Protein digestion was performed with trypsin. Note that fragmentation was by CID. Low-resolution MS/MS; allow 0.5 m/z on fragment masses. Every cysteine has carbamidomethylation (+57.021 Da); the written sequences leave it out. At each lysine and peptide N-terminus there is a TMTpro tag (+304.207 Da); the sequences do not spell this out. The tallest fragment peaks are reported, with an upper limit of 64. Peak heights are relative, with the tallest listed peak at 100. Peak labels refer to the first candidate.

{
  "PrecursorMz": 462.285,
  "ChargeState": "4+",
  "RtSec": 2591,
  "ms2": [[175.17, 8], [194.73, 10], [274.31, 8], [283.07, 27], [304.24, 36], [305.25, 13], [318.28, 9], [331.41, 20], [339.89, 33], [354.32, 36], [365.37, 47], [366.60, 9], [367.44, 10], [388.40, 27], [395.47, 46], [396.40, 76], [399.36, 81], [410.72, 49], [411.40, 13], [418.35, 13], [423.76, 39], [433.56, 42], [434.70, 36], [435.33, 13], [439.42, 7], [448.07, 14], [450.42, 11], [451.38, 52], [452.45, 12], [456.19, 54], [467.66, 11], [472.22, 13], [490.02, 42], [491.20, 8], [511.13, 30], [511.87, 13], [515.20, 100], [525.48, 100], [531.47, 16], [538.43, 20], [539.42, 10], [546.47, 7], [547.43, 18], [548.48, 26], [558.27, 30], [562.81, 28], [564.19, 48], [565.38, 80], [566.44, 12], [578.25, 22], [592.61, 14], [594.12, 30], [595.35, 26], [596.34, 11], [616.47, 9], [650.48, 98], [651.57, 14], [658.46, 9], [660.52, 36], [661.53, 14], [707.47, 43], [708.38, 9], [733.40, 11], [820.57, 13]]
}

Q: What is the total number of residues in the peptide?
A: Its length is 10 residues.

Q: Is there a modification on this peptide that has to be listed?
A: The answer is no.

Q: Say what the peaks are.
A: 175.17: y1; 304.24: y2; 396.40: y7 3+; 399.36: b4 2+; 418.35: b1; 439.42: y8 3+; 490.02: y5 2+; 515.20: b8 3+; 525.48: y6 2+; 531.47: b2; 594.12: y7 2+; 658.46: y8 2+; 660.52: b3; 661.53: b3 isotope; 707.47: b7 2+

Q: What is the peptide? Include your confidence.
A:
- LLEHALKEER	almost certain

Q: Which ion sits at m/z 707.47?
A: Ion b7 2+ is the peak at m/z 707.47: the first 7 residues (LLEHALK), charge 2+.

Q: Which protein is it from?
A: Microtubule cross-linking factor 1 (MTCL1, Q9Y4B5), residues 1857 to 1866.